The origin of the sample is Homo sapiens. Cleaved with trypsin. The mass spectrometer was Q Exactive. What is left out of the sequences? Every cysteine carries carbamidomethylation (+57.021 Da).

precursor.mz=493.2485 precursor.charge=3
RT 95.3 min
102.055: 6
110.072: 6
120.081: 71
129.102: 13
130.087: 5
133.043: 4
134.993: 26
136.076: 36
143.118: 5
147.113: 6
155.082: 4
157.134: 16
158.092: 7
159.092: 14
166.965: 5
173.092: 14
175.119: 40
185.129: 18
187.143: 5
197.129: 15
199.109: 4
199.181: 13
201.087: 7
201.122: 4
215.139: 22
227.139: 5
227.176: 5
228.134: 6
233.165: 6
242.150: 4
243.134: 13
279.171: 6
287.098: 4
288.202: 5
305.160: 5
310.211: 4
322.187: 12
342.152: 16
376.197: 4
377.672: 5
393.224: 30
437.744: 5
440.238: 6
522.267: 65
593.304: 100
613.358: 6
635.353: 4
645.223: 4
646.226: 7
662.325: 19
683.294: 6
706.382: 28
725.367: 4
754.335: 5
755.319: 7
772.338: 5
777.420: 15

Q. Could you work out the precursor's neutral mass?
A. Result 1476.724 Da; calc: (m/z − 1.00728) × 3.

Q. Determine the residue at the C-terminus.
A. R (arginine).

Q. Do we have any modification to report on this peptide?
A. No, nothing to report.

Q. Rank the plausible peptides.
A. LENDGATALAEAFR
Confidence in the match: firm

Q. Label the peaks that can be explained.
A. 102.055 -> imm E | 120.081 -> imm F | 155.082 -> int(AT-H2O) | 157.134 -> int(AL-CO) | 158.092 -> y1-NH3 | 173.092 -> int(AT) | 175.119 -> y1 | 185.129 -> int(AL) | 201.087 -> int(AE) | 215.139 -> a2 | 243.134 -> b2 | 287.098 -> int(NDG) | 305.160 -> y2-NH3 | 322.187 -> y2 | 376.197 -> y3-NH3 | 393.224 -> y3 | 522.267 -> y4 | 593.304 -> y5 | 683.294 -> b7-H2O | 706.382 -> y6 | 754.335 -> b8-H2O | 755.319 -> b8-NH3 | 772.338 -> b8 | 777.420 -> y7

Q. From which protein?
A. Ran GTPase-activating protein 1 (RANGAP1, P46060), residues 192 to 205.

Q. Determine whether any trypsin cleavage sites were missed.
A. No missed sites.